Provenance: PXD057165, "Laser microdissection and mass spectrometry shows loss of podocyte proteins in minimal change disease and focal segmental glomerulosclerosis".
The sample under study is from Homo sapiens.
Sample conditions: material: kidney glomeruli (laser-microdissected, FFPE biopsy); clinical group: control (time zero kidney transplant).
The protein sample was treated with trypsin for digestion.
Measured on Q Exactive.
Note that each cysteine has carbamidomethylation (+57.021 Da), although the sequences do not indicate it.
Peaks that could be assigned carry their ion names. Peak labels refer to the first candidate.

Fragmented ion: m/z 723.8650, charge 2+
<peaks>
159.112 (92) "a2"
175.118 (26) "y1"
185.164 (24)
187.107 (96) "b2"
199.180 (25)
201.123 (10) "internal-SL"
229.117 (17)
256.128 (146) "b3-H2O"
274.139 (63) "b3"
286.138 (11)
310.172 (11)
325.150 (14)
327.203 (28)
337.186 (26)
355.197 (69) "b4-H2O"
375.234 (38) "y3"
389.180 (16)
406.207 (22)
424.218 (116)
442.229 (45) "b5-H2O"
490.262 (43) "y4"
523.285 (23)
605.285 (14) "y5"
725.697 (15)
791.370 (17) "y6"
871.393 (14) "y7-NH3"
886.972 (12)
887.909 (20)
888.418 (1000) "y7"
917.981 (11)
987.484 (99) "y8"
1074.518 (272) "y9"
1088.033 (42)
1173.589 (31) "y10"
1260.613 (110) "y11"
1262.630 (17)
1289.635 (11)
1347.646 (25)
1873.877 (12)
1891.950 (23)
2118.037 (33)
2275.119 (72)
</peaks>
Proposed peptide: SVSVSVPWDDSLR
Confidence: firm, 99%
Modified residues: none
Calculated monoisotopic mass: 1445.7151 Da
Bond coverage: 10 of 12
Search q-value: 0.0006
Source protein: Nestin (NES, P48681)
Species: Homo sapiens
Neutral mass: 1445.715 Da
Peptide ends: one end was not made by the enzyme